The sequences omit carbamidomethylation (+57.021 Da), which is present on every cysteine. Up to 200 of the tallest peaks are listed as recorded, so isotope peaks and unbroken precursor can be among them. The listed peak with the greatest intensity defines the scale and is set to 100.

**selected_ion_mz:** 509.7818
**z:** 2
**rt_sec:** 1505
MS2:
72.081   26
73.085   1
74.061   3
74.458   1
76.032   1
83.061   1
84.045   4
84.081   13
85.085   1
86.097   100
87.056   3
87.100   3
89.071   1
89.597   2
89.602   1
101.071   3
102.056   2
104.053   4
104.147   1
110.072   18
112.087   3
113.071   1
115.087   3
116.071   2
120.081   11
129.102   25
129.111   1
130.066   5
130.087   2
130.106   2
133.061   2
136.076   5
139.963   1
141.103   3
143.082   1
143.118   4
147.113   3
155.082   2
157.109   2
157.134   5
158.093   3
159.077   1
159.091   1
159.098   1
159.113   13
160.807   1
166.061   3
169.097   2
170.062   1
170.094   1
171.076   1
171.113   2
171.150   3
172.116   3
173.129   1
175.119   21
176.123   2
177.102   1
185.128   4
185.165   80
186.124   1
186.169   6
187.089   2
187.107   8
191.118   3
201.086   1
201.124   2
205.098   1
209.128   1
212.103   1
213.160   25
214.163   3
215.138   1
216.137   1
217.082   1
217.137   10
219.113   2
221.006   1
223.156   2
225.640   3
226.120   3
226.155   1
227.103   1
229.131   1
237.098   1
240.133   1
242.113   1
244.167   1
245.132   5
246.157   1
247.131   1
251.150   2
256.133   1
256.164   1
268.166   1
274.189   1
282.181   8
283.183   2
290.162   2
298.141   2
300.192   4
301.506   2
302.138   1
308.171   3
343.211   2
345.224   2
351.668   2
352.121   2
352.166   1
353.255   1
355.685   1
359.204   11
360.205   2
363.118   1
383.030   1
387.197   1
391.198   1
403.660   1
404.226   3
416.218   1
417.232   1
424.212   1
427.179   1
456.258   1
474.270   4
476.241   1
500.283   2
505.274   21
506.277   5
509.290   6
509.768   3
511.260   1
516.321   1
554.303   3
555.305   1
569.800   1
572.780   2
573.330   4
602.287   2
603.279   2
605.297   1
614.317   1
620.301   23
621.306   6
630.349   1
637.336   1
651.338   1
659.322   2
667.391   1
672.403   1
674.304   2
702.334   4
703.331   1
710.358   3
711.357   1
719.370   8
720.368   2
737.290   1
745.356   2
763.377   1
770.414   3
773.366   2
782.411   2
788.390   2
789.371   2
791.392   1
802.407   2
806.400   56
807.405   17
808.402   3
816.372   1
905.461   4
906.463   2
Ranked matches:
#1 IVSVDTSAAR 99%
Precursor mass error: +3.5 ppm; Neutral mass: 1017.549 Da; Order taken from the database: S7-A8
Annotation: 72.081: imm. V, 73.085: imm. V isotope, 74.061: imm. T, 86.097: imm. L/I, 87.100: imm. L/I isotope, 112.087: imm. R-NH3, 115.087: int(AA-CO), 143.082: int(AA), 157.109: y1-H2O, 158.093: y1-NH3, 159.077: int(SA), 159.113: int(VS-CO), 169.097: int(VS-H2O), 175.119: y1, 176.123: y1 isotope, 185.165: a2, 186.169: a2 isotope, 187.107: int(VS), 213.160: b2, 214.163: b2 isotope, 217.082: int(DT), 229.131: y2-NH3, 246.157: y2, 282.181: b3-H2O, 283.183: b3-H2O isotope, 300.192: b3, 302.138: y6-NH3(2+), 387.197: y4-NH3, 404.226: y4, 505.274: y5, 506.277: y5 isotope, 602.287: y6-H2O, 603.279: y6-NH3, 620.301: y6, 621.306: y6 isotope, 719.370: y7, 720.368: y7 isotope, 788.390: y8-H2O, 789.371: y8-NH3, 806.400: y8, 807.405: y8 isotope, 808.402: y8 2nd isotope, 905.461: y9, 906.463: y9 isotope

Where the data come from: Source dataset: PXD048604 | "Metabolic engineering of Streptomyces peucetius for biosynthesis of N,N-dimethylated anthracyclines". Sample source (organism): Streptomyces peucetius subsp. caesius. Protease used: trypsin. MS2 spectra: HCD, acquired on Q Exactive HF.